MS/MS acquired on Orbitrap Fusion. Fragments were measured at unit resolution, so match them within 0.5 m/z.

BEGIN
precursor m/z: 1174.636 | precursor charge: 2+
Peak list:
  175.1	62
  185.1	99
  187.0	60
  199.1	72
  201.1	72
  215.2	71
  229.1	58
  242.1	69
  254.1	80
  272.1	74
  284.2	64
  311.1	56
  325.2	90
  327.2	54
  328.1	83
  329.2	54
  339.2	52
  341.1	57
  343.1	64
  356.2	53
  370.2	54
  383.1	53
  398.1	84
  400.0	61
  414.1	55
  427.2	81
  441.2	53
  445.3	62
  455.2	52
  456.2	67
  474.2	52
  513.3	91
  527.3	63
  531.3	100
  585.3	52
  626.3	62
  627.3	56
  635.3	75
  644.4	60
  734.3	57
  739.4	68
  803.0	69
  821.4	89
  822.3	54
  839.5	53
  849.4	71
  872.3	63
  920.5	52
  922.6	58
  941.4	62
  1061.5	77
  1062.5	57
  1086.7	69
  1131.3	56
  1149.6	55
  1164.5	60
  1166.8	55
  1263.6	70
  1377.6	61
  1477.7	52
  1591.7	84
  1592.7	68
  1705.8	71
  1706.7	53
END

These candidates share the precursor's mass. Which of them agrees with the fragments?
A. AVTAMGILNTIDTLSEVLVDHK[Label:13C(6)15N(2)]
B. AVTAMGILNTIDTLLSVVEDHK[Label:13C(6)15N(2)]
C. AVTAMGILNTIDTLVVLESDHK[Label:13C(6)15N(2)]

AVTAMGILNTIDTLLSVVEDHK[Label:13C(6)15N(2)], labeled B. A count of matched b and y ions gives 9 for A, 12 for B and 9 for C.

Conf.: 0.99
Fragment matches: 635.3 y5, 734.3 y6 +V, 821.4 y7 +S, 1263.6 y11, 1477.7 y13 +TI, 1591.7 y14 +N, 272.1 b3 +AVT, 343.1 b4 +A, 474.2 b5 +M, 531.3 b6 +G, 644.4 b7 +I, 254.1 b3-H2O, 325.2 b4-H2O, 456.2 b5-H2O, 626.3 b7-H2O, 739.4 b8-H2O or y13++, 822.3 y7 M+1, 1592.7 y14 M+1